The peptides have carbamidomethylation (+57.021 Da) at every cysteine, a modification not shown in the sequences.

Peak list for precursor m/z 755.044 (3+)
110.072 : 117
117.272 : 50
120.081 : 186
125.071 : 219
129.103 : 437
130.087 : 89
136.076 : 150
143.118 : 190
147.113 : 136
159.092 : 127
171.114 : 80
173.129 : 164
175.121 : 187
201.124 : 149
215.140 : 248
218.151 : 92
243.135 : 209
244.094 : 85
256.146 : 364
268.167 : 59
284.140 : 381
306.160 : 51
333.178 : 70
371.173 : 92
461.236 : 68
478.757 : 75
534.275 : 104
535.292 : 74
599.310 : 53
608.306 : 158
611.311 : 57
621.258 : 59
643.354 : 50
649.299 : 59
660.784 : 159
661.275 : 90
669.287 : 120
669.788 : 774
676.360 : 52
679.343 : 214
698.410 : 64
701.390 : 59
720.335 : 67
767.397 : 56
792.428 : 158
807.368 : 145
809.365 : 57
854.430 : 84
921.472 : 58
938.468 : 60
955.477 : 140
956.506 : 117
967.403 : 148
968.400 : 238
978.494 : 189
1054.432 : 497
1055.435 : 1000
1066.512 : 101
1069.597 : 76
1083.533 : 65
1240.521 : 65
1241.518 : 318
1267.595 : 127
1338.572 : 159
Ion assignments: y_1 at 147.113; y_2 at 218.151; y_3 at 333.178; y_4 at 461.236; y_5 at 608.306; y_6 at 679.343; y_7 at 792.428; y_8 at 921.472; y_9 at 978.494; b_2 at 243.135; b_5 at 599.310; y_1-H2O at 129.103; y_1-NH3 at 130.087; y_2-NH3 at 201.124; y_19-H2O++ at 1066.512; a_2 at 215.140; immonium F at 120.081
Proposed peptide: LEENIKTAEEQGELAFQDAK 99%
PTMs: none | Theoretical neutral mass: 2262.1016 Da | Share of listed intensity explained: 26% | Cleavages seen: 11 of 19 | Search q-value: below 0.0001 | Organism: Homo sapiens

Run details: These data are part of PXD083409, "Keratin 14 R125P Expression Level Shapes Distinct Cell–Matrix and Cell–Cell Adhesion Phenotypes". The biological material was derived from Homo sapiens. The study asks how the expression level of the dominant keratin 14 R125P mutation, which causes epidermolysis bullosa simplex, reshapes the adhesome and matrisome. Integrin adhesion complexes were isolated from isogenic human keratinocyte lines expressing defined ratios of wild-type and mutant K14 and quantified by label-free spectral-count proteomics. Sample details: material: integrin adhesion complexes from keratinocytes; time: 72 h culture; extract: DTBP-crosslinked integrin adhesion complex isolation, in-gel trypsin digestion. Digested with trypsin. Data were collected on Q Exactive HF.